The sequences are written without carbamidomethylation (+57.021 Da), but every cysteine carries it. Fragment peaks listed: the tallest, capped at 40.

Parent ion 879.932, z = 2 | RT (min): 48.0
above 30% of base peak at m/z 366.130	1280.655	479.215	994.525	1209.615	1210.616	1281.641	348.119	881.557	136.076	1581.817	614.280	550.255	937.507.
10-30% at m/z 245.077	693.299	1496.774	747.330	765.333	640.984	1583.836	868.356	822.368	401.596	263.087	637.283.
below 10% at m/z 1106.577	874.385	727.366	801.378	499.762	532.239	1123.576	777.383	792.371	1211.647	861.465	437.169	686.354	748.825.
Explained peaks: 263.087 is y2 +ED, 614.280 is y5 +HTI, 727.366 is y6 +L, 937.507 is y8 +PL, 994.525 is y9 +G, 1209.615 is y11 +SQ, 1280.655 is y12 +A, 366.130 is b3 +DSY, 479.215 is b4 +I, 550.255 is b5 +A, 637.283 is b6 +S, 765.333 is b7 +Q, 822.368 is b8 +G, 1496.774 is b14, 245.077 is y2-H2O, 348.119 is b3-H2O, 532.239 is b5-H2O, 747.330 is b7-H2O, 136.076 is imm. Y, 1210.616 is y11 13C
Proposed sequence: DSYIASQGPLLHTIED - firm
Mods: none | Calculated monoisotopic mass: 1757.8472 Da | Matched intensity: 70% | Cleavages seen: 9 of 15 | Source protein: Receptor-type tyrosine-protein phosphatase alpha (PTPRA, P18433) | Neutral mass: 1757.849 Da

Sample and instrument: Species: Homo sapiens. The data were collected using HCD fragmentation.